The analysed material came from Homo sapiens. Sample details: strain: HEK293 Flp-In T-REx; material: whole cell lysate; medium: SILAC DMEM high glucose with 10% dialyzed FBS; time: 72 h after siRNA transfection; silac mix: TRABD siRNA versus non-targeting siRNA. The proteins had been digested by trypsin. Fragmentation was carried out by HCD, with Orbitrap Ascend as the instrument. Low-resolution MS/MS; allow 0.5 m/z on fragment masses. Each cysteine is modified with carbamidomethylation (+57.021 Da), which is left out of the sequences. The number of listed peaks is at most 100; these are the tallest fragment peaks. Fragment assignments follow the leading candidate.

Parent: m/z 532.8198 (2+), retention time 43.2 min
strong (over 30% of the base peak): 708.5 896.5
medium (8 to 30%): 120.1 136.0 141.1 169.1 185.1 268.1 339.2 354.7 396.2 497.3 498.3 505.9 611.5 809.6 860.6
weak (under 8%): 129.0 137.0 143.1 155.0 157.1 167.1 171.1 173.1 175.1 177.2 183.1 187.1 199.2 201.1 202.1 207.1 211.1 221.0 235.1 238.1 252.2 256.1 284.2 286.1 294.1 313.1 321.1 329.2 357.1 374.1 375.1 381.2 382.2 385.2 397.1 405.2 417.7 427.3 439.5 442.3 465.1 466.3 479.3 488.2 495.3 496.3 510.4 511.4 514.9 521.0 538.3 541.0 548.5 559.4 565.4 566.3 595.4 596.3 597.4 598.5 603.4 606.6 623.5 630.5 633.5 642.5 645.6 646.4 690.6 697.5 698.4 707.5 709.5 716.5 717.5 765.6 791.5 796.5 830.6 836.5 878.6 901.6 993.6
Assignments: 141.1 a2; 169.1 b2; 185.1 y1; 238.1 b3-18; 256.1 b3; 284.2 y2; 329.2 a4; 339.2 b4-18; 354.7 y6^2; 357.1 b4; 385.2 y3; 396.2 y7-18^2; 497.3 y9^2; 611.5 y5; 708.5 y6; 709.5 y6 M+1; 791.5 y7-18; 809.6 y7; 878.6 y8-18; 896.5 y8; 993.6 y9
First choice: APSTPLLTVR(+10.01)
P(correct): 0.99
Modified residues: a heavy SILAC label on R10; Monoisotopic mass: 1063.6265 Da; Mass error: -1.4 ppm; Explained intensity: 47%; Cleavages seen: 8 of 9; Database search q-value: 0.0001; Protein: Eukaryotic translation initiation factor 2A (EIF2A, Q9BY44); Protein's organism: Homo sapiens; Neutral mass: 1063.625 Da